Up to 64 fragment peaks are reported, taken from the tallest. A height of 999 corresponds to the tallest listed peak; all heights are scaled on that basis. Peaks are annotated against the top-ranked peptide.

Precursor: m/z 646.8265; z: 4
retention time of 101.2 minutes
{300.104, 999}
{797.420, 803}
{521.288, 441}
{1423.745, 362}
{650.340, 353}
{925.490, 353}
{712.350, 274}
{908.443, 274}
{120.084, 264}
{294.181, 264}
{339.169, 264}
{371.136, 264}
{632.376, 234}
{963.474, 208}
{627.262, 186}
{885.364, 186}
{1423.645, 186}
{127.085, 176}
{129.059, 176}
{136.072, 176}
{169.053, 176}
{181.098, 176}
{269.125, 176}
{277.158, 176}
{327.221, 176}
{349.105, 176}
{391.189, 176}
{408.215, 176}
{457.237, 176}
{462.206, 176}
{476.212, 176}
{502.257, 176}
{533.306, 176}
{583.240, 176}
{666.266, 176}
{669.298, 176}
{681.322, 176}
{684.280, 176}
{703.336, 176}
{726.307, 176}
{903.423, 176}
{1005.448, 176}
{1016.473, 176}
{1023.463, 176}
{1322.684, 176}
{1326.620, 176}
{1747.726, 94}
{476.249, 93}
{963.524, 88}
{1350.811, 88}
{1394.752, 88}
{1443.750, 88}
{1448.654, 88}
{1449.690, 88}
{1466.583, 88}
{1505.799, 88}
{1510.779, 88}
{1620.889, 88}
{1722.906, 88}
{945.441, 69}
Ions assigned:
y(2) +FK 294.181
y(5) +EIN 650.340
y(6) +F 797.420
y(7) +Q 925.490
y(11) 1326.620
y(12)^2+ +P 712.350
b(9) 963.474
y(2)-NH3 277.158
y(7)-NH3 908.443
y(8)-NH3 1023.463
y(12)-H2O^2+ 703.336
b(3)-H2O 300.104
b(4)-H2O 371.136
b(9)-H2O 945.441
immonium F 120.084
Proposed sequence: EGMALYLQGVVPTNADQFEINFK, probability 90%
Elemental formula: C117H178N28O36S
Share of listed intensity explained: 39%
Backbone bonds with an ion: 7 of 22
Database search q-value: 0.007
From protein: Uncharacterized protein lgals4 isoform X3 (lgals4, A0A9R0BDJ3)
Protein's organism: Cyprinus carpio

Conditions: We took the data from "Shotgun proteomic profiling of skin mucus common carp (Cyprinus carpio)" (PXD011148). Material from Cyprinus carpio was analysed. Experimental condition: material: skin mucus; treatment: non-exposed control; group: non-exposed control. Protease used: trypsin. Data acquired on TripleTOF 5600.